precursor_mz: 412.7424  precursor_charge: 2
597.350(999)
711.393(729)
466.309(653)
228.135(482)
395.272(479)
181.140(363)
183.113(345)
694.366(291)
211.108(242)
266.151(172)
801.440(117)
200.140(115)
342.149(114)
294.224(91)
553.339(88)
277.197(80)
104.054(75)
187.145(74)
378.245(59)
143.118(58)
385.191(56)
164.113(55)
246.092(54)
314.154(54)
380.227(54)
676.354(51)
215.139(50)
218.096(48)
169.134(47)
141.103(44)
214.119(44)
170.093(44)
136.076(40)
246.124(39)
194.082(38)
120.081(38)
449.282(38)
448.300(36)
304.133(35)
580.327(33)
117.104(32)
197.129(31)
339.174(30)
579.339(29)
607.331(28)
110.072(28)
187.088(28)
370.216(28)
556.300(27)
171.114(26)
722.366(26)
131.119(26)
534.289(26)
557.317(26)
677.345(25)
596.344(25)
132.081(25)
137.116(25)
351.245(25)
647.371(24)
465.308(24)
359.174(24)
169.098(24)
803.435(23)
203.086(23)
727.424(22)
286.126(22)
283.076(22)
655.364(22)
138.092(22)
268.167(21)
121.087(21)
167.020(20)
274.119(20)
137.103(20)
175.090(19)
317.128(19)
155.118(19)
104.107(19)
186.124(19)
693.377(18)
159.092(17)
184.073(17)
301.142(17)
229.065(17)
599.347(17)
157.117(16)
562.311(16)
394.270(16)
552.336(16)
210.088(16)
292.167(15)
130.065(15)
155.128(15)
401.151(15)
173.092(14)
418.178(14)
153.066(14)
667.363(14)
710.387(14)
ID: LNMATLR[Label:13C(6)]
Estimated confidence: very strong, 99%
Also possible: none
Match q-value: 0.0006; Stretches of unproven order: none
Interpreted peaks: 181.140 is y(1), 294.224 is y(2), 395.272 is y(3), 466.309 is y(4), 597.350 is y(5), 711.393 is y(6), 228.135 is b(2), 359.174 is b(3), 164.113 is y(1)-NH3, 277.197 is y(2)-NH3, 378.245 is y(3)-NH3, 448.300 is y(4)-H2O, 449.282 is y(4)-NH3, 579.339 is y(5)-H2O, 580.327 is y(5)-NH3, 693.377 is y(6)-H2O, 694.366 is y(6)-NH3, 211.108 is b(2)-NH3, 342.149 is b(3)-NH3, 200.140 is a(2), 173.092 is int(AT), 175.090 is int(MA-CO), 187.145 is int(TL-CO), 197.129 is int(TL-H2O), 203.086 is int(MA), 215.139 is int(TL), 218.096 is int(NM-CO), 246.092 is int(NM), 304.133 is int(MAT), 317.128 is int(NMA), 418.178 is int(NMAT), 104.054 is imm. M

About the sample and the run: Species: Homo sapiens. Recorded for this sample: strain: SNU-16; material: cells; health: stomach cancer; fraction: fraction 6. Enzymatic digestion was performed using trypsin. Peptides were fragmented with HCD and the spectra were recorded on Q Exactive.